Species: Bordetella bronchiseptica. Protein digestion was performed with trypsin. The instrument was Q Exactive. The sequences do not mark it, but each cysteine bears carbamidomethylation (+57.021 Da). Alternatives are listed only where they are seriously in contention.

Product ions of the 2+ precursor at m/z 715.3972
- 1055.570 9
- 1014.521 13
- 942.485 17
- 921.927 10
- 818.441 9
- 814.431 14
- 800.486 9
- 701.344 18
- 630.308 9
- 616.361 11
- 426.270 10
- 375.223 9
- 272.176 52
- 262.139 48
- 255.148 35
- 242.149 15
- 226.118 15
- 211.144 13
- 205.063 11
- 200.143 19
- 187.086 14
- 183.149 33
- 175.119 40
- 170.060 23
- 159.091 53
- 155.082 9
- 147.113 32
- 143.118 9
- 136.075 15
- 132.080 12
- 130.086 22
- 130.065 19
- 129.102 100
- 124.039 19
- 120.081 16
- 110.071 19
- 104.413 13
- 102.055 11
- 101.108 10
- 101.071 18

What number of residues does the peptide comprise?
Length: 13 residues.

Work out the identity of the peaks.
imm. Q 101.071, a(1) 101.108, imm. E 102.055, y(1)-H2O 129.102, y(1)-NH3 130.086, y(1) 147.113, y(2) 262.139, y(3) 375.223, int(IAIQ) 426.270, y(5) 616.361, b(6) 630.308, b(7) 701.344, y(7) 800.486, b(8) 814.431, b(9) 942.485, b(10) 1055.570

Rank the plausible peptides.
KSDGEIAIQLIDK
ID confidence: 0.99
Other possibilities: none in contention

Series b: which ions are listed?
b6, b7, b8, b9 and b10.

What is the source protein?
Exported protein (BB0519, A0A0H3LIK4), residues 81 to 93.

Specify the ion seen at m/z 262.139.
The annotation at m/z 262.139 is y(2), which stands for the last 2 residues (DK), charge 1+.